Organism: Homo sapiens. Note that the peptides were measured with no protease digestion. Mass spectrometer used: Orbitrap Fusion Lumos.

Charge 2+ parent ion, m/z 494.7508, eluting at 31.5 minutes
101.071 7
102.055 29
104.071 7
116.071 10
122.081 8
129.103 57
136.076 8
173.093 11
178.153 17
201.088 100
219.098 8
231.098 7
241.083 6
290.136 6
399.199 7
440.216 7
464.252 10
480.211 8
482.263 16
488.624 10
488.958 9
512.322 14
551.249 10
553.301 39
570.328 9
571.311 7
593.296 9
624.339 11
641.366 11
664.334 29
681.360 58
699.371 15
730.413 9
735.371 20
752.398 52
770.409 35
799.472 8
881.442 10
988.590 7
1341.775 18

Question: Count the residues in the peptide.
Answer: 9 amino acid residues.

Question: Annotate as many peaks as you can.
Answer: 219.098: y2 +EA; 290.136: y3 +A; 730.413: y7; 571.311: b5; 699.371: b6 +Q; 770.409: b7 +A; 201.088: y2-H2O; 241.083: b2-H2O; 482.263: b4-H2O; 553.301: b5-H2O; 681.360: b6-H2O; 752.398: b7-H2O; 881.442: b8-H2O; 102.055: a1; 231.098: a2; 101.071: imm. Q

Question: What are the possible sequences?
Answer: EEKLAQAEA, very strong

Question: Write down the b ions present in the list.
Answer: b5, b6 and b7.